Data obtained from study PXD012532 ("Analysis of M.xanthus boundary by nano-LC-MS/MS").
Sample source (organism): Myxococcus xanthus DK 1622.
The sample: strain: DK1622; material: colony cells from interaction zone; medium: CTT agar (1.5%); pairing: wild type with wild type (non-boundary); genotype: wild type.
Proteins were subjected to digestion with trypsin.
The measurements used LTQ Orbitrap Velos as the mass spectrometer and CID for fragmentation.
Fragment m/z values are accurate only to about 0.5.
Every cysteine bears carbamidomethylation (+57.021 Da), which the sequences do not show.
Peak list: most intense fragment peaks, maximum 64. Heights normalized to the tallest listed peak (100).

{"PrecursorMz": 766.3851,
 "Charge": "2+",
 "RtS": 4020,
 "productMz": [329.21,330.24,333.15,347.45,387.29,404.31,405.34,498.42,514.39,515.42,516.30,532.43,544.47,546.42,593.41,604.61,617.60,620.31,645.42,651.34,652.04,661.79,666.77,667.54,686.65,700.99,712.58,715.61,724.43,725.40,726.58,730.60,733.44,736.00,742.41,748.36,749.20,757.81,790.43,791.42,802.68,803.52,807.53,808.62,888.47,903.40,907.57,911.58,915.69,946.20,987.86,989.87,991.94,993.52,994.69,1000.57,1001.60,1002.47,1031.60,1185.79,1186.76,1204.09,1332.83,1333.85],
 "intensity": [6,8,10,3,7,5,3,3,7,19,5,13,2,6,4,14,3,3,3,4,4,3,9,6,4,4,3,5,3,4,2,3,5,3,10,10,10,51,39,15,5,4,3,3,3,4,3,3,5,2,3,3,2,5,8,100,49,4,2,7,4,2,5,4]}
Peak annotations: 330.24 b3-NH3; 387.29 b4-NH3; 404.31 b4; 514.39 b5-H2O; 515.42 b5-NH3; 516.30 b5-NH3 13C; 532.43 b5; 593.41 y11 2+; 666.77 y12 2+; 724.43 b7-H2O; 725.40 b7-NH3; 733.44 y6; 742.41 b7; 757.81 p-H2O 2+; 790.43 y7; 791.42 y7 13C; 911.58 b9-NH3; 1000.57 y9; 1001.60 y9 13C; 1332.83 y12; 1333.85 y12 13C
Proposed peptides:
1. QAFGQPIGEFQGPR: 99%
Modifications: none; Monoisotopic mass: 1530.7579 Da; Precursor mass error: -1.5 ppm; Share of listed intensity explained: 66%; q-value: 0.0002; Protein's organism: Myxococcus xanthus; Neutral mass: 1530.756 Da; Stretches of unproven order: Q1-A2, P6-I7, E9-R14